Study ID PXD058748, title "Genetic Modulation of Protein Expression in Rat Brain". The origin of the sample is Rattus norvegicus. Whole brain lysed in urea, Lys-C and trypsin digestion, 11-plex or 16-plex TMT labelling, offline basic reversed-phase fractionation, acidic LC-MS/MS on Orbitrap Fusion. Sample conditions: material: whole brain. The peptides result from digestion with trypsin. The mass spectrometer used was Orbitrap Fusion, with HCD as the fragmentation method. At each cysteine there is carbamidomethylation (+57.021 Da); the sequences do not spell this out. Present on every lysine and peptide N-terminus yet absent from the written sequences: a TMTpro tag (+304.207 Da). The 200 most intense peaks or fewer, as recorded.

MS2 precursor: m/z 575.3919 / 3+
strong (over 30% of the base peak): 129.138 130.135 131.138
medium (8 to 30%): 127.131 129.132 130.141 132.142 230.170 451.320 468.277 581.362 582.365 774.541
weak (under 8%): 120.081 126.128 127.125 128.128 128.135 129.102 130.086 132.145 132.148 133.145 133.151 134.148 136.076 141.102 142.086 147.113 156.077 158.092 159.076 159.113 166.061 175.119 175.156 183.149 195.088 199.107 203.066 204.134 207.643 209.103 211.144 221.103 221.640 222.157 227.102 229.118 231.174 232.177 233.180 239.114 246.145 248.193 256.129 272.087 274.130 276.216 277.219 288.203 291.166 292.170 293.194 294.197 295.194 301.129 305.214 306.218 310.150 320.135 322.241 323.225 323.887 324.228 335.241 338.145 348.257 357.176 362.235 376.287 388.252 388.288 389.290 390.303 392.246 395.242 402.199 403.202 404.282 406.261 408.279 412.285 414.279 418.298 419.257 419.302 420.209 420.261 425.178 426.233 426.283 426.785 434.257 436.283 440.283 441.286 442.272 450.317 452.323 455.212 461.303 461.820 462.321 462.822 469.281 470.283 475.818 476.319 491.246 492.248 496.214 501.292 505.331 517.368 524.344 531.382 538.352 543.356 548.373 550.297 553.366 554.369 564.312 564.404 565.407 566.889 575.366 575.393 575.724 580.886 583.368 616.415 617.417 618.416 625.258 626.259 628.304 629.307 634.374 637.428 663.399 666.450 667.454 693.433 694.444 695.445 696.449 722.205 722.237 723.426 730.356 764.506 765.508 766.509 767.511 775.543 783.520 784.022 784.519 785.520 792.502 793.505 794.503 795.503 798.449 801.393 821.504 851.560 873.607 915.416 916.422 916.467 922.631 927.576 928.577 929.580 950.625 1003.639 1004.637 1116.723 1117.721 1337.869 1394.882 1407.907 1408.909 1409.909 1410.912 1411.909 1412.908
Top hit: NKVPIIK - 75%
Observed mass: 1723.154 Da
Peak annotations:
451.320,y1
564.404,y2
774.541,y4
873.607,y5
419.257,b1
851.560,b2
426.283,b2^2
950.625,b3
475.818,b3^2
524.344,b4^2
580.886,b5^2
637.428,b6^2
922.631,a3
575.393,precursor^3
324.228,internal PII
305.214,whole tag
126.128,reporter
127.125,reporter
127.131,reporter
128.128,reporter
128.135,reporter
129.132,reporter
129.138,reporter
130.135,reporter
130.141,reporter
131.138,reporter
132.142,reporter
132.145,reporter
132.148,reporter
133.145,reporter
133.151,reporter
134.148,reporter
306.218,whole tag isotope
420.261,b1 isotope
426.785,b2^2 isotope
452.323,y1 isotope
476.319,b3^2 isotope
565.407,y2 isotope
575.724,precursor^3 isotope
775.543,y4 isotope